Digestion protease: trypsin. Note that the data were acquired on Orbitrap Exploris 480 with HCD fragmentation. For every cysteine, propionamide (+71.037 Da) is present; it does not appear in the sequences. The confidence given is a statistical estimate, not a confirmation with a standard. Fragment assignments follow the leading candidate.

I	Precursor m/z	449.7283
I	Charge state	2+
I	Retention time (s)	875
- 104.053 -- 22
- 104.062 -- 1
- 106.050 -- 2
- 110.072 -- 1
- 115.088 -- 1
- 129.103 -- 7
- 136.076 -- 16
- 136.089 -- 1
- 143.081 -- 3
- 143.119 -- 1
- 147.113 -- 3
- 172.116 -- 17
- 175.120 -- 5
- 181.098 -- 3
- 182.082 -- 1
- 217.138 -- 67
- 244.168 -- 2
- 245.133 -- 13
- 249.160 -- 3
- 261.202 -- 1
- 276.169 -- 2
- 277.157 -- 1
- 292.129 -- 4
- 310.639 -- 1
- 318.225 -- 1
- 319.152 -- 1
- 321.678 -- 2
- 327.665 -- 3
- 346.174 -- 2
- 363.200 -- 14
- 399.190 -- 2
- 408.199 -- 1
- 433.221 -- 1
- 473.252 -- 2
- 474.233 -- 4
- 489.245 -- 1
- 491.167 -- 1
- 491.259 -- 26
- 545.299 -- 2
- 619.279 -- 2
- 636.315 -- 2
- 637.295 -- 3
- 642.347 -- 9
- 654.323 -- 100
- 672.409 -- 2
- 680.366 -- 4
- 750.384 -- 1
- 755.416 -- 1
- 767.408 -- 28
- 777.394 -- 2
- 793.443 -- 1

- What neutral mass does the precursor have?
  It is 897.442 Da, since (m/z − 1.00728) × 2 gives that value.

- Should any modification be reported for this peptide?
  Nope.

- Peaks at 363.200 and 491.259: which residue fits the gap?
  Difference 128.059, in line with glutamine (Q) (residue mass 128.059).

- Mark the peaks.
  175.120 y1
276.169 y2
363.200 y3
491.259 y4
654.323 y5
327.665 y5^2
767.408 y6
245.133 b2
408.199 b3
346.174 y3-17
473.252 y4-18
474.233 y4-17
636.315 y5-18
637.295 y5-17
319.152 y5-17^2
750.384 y6-17
217.138 a2
249.160 int. LY-28
277.157 int. LY
292.129 int. YQ
104.053 Imm-M
136.076 Imm-Y

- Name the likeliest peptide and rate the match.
  MLYQSTR, almost certain

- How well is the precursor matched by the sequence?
  +4.7 ppm, based on a calculated m/z of 449.7262.

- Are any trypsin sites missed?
  No missed sites.